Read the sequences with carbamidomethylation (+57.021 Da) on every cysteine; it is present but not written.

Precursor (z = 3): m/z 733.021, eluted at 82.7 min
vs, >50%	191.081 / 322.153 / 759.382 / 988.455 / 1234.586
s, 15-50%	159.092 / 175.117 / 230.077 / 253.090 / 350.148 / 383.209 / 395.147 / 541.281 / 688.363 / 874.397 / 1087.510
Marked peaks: 159.092 imm. W, 175.117 y1, 230.077 internal ND, 322.153 a2, 350.148 b2, 383.209 y3, 541.281 y5, 688.363 y6, 759.382 y7, 874.397 y8, 988.455 y9, 1087.510 y10, 1234.586 y11
Shortlist: {"YWASLGDGIFVNDAFGTAHR": 0.90}
Mods: none
Molecular formula: C101H141N27O29
Theoretical neutral mass: 2196.0389 Da
Share of listed intensity explained: 79%
Protein match: Phosphoglycerate kinase (pgk, Q04LZ5)

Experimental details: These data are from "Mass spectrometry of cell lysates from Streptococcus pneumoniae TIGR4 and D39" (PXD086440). Species listed for the study: Streptococcus pneumoniae TIGR4 and Streptococcus pneumoniae D39. The sample: strain: D39; genotype: wild type; material: cell lysate; extract: size-exclusion fractions 4-5, >10 kDa, SDS-PAGE band. Proteins were digested with trypsin. Mass spectrometer used: Q Exactive HF.